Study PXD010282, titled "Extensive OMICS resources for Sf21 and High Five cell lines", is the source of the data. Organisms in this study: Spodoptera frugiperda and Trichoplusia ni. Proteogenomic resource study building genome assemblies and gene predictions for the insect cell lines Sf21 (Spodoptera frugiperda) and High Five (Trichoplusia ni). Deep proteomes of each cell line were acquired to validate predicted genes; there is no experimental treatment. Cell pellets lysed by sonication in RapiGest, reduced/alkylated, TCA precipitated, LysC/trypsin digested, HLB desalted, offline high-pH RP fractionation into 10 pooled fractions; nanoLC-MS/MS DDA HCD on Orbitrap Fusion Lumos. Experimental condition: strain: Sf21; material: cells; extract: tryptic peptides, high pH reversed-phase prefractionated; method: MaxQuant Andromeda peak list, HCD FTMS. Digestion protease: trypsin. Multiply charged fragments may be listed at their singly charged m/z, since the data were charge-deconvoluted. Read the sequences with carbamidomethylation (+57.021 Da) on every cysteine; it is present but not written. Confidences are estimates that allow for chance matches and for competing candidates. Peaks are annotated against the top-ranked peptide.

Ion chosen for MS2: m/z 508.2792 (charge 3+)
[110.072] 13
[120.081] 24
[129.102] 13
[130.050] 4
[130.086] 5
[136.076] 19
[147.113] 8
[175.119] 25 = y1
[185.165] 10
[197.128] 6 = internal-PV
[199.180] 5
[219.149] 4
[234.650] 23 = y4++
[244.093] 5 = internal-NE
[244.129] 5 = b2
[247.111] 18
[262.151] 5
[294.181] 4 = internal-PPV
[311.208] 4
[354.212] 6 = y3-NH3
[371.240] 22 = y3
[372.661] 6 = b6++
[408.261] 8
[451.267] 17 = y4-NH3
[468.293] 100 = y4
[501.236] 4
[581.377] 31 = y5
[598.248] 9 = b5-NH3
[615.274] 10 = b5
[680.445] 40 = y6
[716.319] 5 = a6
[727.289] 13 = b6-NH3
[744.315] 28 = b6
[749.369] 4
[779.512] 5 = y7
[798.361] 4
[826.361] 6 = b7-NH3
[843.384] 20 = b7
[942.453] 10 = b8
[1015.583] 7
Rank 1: KDEQNEVVLPPVR
Assignment confidence: high
Formula: C66H111N19O22
Calculated mass: 1521.8151 Da
Precursor error: +0.4 ppm
Organism: Spodoptera frugiperda
Precursor neutral mass: 1521.816 Da